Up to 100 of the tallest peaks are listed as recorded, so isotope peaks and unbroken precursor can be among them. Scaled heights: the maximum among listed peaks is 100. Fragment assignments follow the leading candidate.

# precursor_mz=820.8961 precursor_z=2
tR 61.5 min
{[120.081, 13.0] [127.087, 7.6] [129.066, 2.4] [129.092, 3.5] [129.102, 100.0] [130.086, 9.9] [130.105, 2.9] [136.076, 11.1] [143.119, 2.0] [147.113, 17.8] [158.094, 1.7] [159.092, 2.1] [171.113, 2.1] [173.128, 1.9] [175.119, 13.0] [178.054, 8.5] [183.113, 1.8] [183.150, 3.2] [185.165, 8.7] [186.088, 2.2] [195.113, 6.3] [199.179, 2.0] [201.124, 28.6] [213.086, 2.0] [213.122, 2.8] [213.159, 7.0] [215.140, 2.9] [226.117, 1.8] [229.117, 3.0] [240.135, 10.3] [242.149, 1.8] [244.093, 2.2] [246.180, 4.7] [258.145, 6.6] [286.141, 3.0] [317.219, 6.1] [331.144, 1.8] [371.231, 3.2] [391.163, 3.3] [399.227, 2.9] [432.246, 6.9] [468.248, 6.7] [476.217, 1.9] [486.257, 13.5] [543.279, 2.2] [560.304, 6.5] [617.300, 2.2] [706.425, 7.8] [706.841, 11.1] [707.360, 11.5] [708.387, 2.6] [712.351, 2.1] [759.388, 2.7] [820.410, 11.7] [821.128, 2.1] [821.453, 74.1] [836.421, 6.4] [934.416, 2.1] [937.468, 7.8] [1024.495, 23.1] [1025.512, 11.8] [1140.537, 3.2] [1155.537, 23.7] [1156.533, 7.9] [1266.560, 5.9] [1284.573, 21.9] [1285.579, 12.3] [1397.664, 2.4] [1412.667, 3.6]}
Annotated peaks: 147.113 y1, 246.180 y2, 317.219 y3, 432.246 y4, 560.304 y5, 707.360 y6, 836.421 y7, 937.468 y8, 1024.495 y9, 1155.537 y10, 1284.573 y11, 1412.667 y12, 706.841 y12²⁺, 229.117 b2, 486.257 b4, 617.300 b5, 934.416 b8, 129.102 y1-H2O, 130.086 y1-NH3, 543.279 y5-NH3, 1266.560 y11-H2O, 468.248 b4-H2O, 201.124 a2, 143.119 int AV-CO, 171.113 int AV, 240.135 int KE-H2O, 244.093 int QD, 258.145 int KE, 286.141 int DAV, 371.231 int IKE, 391.163 int FQD, 476.217 int KEMS, 120.081 imm(F), 130.105 y1-H2O iso1, 1156.533 y10 iso1, 1285.579 y11 iso1
Peptide: DIKEMSTEFQDAVK, probability 0.99
Modifications: none
Theoretical neutral mass: 1639.7763 Da
Precursor error: +0.8 ppm

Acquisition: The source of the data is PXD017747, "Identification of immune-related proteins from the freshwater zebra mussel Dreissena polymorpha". The sample originates from Dreissena polymorpha. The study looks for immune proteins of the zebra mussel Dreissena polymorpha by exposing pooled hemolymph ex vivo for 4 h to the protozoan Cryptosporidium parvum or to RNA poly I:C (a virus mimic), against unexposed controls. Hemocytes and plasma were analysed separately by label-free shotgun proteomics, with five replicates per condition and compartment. Cleaved with trypsin. MS/MS acquired on Q Exactive HF.